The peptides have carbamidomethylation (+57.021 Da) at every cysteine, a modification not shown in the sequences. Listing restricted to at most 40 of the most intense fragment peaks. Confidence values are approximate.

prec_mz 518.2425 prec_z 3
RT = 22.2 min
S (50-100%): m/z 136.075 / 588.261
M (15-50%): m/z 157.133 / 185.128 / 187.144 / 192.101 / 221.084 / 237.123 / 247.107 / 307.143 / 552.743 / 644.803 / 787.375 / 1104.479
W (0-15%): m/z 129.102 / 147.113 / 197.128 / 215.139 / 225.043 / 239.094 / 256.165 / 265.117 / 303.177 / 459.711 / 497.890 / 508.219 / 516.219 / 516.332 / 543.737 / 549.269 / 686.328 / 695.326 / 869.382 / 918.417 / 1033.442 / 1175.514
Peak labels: 147.113: y(1), 307.143: y(2), 549.269: y(4), 686.328: y(5), 787.375: y(6), 918.417: y(7), 459.711: y(7)(2+), 1033.442: y(8), 1104.479: y(9), 552.743: y(9)(2+), 1175.514: y(10), 588.261: y(10)(2+), 644.803: y(11)(2+), 695.326: y(12)(2+), 265.117: b(2), 129.102: y(1)-H2O, 508.219: y(8)-H2O(2+), 543.737: y(9)-H2O(2+), 247.107: b(2)-H2O, 237.123: a(2), 157.133: internal LA-CO, 185.128: internal LA, 187.144: internal TL-CO, 197.128: internal TL-H2O, 215.139: internal TL, 256.165: internal LAA, 136.075: imm(Y)
ID: YTLAADMTHEICK, firm, 99%
Mods: only the fixed ones
Elemental formula: C66H105N17O22S2
Calculated monoisotopic mass: 1551.7062 Da
Share of listed intensity explained: 82%
Cleavages seen: 11 of 12
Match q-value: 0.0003
Measured neutral mass: 1551.706 Da
Residues whose order the peaks leave open: E10-I11

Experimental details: Proteolysis was carried out with trypsin. These spectra were measured on Orbitrap Astral.